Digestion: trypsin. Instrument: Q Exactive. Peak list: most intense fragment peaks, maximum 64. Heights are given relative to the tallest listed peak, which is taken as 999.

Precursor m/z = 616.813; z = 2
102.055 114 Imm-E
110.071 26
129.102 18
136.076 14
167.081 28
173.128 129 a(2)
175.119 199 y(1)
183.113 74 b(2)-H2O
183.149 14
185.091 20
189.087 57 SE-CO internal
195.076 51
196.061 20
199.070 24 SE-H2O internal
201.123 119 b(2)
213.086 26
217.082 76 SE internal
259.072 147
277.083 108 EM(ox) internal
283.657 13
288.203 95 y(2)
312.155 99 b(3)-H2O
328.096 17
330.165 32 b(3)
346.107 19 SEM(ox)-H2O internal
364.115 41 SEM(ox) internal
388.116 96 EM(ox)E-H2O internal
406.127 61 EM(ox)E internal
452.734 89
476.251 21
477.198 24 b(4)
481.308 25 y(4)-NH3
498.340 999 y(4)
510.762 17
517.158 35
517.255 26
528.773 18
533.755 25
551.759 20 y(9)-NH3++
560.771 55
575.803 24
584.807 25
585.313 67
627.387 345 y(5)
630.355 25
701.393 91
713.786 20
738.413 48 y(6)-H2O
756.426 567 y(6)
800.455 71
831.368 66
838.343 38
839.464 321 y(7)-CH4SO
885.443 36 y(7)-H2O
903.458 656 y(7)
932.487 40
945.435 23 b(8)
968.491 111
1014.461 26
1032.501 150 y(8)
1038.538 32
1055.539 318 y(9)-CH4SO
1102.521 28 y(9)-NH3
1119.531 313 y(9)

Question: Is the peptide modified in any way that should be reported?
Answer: Yes. Present: oxidation on M4.

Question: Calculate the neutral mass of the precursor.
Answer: In daltons, 1231.611, from (m/z − 1.00728) × 2.

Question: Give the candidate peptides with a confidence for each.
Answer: ISEM(ox)EEPLLR (prob. 0.99)